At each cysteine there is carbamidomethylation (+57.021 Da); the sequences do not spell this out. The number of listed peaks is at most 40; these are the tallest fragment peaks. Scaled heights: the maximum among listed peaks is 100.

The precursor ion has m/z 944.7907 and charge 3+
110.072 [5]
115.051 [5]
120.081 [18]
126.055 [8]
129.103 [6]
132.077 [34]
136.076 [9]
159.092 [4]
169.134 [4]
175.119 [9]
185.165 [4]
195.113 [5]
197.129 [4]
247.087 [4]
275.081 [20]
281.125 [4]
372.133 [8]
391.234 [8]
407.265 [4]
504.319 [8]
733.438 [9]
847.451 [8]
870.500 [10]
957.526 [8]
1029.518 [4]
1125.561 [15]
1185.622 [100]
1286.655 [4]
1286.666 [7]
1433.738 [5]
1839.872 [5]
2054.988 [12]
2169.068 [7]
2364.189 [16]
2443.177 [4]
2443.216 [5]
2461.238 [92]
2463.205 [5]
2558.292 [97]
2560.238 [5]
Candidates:
- NCPPPVLSQAGYDFTPMSHNAFLLR: 0.99
Mods: only the fixed ones | Elemental formula: C127H190N34O36S2 | Monoisotopic mass: 2831.3523 Da | Cleavages seen: 12 of 24 | Measured neutral mass: 2831.350 Da | Order taken from the database: N1-C2, P5-L7, S8-Q9, A10-D13, P16-M17, N20-L24
Fragment matches: imm H 110.072, imm F 120.081, imm Y 136.076, internal-PV-CO 169.134, y1 175.119, internal-PP 195.113, internal-PV 197.129, a2 247.087, b2 275.081, b3 372.133, internal-PPPV 391.234, internal-PPVL 407.265, internal-PPPVL 504.319, y6 733.438, y7 870.500, y8 957.526, y20-NH3(2+) 1125.561, y10 1185.622, y11 1286.666, y12 1433.738, y16 1839.872, y18 2054.988, y21 2364.189, y22-H2O 2443.216, y22 2461.238, y23 2558.292

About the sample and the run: The sample analysed here came from Trypanosoma brucei. Sample conditions: material: cells; time: bloodstream form. The protease here was trypsin. Instrument | Q Exactive. Fragment peaks have been charge-reduced to 1+ wherever their charge could be determined.